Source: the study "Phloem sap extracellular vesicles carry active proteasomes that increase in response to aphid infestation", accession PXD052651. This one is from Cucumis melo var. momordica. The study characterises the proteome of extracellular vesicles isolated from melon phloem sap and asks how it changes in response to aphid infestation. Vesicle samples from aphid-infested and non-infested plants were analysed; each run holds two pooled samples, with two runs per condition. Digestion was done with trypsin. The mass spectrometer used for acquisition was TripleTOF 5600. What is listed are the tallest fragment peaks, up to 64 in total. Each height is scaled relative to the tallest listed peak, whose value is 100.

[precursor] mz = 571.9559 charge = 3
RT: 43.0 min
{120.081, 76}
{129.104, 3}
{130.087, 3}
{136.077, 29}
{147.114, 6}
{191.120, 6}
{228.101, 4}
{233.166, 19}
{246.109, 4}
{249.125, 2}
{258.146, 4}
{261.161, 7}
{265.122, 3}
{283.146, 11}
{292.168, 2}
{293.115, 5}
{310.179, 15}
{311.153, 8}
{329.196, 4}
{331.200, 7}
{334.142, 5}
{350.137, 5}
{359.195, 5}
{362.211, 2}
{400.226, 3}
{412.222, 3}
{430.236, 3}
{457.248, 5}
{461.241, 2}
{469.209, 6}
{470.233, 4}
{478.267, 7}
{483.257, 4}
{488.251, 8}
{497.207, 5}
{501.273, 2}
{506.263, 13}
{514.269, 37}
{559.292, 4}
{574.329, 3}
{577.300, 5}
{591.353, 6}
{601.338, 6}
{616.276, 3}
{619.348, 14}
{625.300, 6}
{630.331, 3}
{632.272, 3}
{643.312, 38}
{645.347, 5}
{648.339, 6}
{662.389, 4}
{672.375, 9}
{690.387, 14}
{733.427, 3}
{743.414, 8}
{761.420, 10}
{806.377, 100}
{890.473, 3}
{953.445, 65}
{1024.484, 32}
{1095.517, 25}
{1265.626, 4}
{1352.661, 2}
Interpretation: LFTSGIAAFYEGFYK
Probability: 0.99
Mods: none; Formula: C85H116N16O22; Calculated mass: 1712.8450 Da; Error: +0.5 ppm; Bond coverage: 13 of 14; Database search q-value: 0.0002; Stretches of unproven order: L1-F2
Ions assigned: y1 at 147.114; y2 at 310.179; y3 at 457.248; y4 at 514.269; y5 at 643.312; y6 at 806.377; y7 at 953.445; y8 at 1024.484; y9 at 1095.517; y11 at 1265.626; y12 at 1352.661; b2 at 261.161; b3 at 362.211; b5 at 506.263; b6 at 619.348; b7 at 690.387; b8 at 761.420; y1-H2O at 129.104; y1-NH3 at 130.087; y2-H2O at 292.168; y4-NH3++ at 249.125; y5-H2O at 625.300; b5-H2O at 488.251; b6-H2O at 601.338; b7-H2O at 672.375; b8-H2O at 743.414; a2 at 233.166; a5 at 478.267; a6 at 591.353; a7 at 662.389; a8 at 733.427; int(TSG-H2O) at 228.101; int(TSG) at 246.109; int(SGI) at 258.146; int(YE-CO) at 265.122; int(YE) at 293.115; int(EGF) at 334.142; int(YEG) at 350.137; int(TSGI) at 359.195; int(FYEG) at 497.207; immonium F at 120.081; immonium Y at 136.077